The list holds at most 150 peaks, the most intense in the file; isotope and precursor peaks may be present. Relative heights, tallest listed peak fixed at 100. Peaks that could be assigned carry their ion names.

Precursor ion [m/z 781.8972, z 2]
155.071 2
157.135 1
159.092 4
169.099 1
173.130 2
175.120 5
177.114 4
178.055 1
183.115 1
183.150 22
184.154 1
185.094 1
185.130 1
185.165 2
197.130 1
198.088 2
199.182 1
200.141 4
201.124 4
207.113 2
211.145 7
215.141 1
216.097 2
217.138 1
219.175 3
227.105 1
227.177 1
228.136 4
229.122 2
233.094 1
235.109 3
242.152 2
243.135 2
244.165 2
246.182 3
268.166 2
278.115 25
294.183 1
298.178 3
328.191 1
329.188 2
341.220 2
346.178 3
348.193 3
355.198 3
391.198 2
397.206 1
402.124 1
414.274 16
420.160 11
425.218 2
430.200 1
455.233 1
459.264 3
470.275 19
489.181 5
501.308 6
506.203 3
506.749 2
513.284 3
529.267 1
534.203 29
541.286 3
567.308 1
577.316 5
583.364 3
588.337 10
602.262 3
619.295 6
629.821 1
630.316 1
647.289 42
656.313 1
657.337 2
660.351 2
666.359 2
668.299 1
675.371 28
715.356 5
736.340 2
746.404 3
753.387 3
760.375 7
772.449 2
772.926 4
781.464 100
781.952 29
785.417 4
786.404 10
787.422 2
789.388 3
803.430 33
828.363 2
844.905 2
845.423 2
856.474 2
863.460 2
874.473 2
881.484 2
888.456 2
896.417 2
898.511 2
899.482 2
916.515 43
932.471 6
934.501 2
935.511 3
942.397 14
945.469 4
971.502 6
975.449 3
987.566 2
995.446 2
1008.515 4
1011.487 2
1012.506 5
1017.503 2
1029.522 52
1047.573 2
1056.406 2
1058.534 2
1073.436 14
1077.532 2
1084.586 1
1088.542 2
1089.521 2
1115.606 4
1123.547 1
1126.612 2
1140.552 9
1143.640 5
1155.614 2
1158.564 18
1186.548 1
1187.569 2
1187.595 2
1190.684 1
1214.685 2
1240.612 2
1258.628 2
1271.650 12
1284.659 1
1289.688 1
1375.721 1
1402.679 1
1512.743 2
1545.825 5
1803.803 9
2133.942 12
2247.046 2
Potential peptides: unknown
Neutral mass: 1561.780 Da

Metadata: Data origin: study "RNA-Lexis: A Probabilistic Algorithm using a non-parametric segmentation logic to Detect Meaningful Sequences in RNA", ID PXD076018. The material is from Homo sapiens. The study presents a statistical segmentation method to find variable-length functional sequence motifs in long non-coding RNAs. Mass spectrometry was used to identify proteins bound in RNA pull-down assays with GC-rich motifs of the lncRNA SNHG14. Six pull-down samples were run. Digested with trypsin. Measured on Orbitrap Exploris 480. The software merged each recognised isotope cluster into one peak at charge 1.